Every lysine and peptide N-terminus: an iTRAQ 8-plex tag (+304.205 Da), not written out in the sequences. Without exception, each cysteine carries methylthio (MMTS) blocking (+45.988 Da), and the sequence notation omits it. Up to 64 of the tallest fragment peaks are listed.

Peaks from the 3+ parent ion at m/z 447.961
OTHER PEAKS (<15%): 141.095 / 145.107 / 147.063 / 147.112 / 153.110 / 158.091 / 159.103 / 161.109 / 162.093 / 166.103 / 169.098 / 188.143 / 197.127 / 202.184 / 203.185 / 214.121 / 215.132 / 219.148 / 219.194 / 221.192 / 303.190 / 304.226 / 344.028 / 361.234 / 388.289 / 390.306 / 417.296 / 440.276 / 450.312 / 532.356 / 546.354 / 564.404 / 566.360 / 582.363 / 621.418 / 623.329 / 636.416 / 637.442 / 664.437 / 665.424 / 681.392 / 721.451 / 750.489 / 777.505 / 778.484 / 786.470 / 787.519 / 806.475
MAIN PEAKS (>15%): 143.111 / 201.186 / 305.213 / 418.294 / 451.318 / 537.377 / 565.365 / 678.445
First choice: IFVGGIK
Match probability: 40%
Other contenders: LFVGGIK (40%); LFVGGLK (20%)
The I/L forms fit the peaks equally well.
Ion assignments for the leading candidate: int VGG = 214.121, cleaved tag = 305.213, a1 = 390.306, b1 = 418.294, y1 = 451.318, a2 = 537.377, y2 = 564.404, b2 = 565.365, y3 = 621.418, b3 = 664.437, y4 = 678.445, b4 = 721.451, y5 = 777.505, b5 = 778.484

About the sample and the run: Biological source: Homo sapiens. Conditions of this sample: strain: Calu-3; material: cells. For digestion, trypsin was used. The instrument was TripleTOF 5600.